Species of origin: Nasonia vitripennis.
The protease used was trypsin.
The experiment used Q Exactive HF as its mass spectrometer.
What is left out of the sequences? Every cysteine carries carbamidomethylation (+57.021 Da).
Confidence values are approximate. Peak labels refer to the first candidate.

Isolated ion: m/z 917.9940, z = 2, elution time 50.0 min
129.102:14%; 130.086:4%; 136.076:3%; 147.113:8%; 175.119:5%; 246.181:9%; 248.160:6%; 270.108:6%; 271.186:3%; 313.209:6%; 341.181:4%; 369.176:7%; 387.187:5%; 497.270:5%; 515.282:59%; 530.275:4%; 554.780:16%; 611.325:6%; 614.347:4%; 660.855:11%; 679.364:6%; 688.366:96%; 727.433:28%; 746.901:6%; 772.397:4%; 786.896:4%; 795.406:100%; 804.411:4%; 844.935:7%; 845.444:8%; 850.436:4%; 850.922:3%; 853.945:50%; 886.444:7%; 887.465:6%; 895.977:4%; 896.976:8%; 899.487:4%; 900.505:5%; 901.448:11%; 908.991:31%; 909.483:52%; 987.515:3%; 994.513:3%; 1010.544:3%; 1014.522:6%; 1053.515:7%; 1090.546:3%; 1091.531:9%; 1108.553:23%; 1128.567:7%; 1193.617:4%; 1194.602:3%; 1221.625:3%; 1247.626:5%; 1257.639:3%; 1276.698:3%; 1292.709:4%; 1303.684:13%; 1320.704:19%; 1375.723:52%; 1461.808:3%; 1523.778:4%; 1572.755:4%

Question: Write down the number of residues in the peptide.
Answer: Length: 16 residues.

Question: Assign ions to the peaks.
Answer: 147.113 [y1]; 246.181 [y2]; 515.282 [y5]; 614.347 [y6]; 727.433 [y7]; 899.487 [y9]; 313.209 [b2]; 497.270 [b8(2+)]; 1108.553 [b9]; 554.780 [b9(2+)]; 1221.625 [b10]; 611.325 [b10(2+)]; 1320.704 [b11]; 660.855 [b11(2+)]; 795.406 [b14(2+)]; 844.935 [b15(2+)]; 129.102 [y1-H2O]; 130.086 [y1-NH3]; 1090.546 [b9-H2O]; 1091.531 [b9-NH3]; 1303.684 [b11-NH3]; 786.896 [b14-NH3(2+)]; 1292.709 [a11]; 908.991 [precursor-H2O(2+)]; 909.483 [precursor-NH3(2+)]; 270.108 [internal-PGD]; 369.176 [internal-VPGD]; 136.076 [Imm-Y]; 845.444 [b15(2+) 13C]

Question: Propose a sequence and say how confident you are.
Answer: RRPYYTVGDLVPGDVK [almost certain]

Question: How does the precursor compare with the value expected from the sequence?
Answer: Calculation gives m/z 917.9941, hence an error of -0.2 ppm.

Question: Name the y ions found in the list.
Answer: y1, y2, y5, y6, y7 and y9.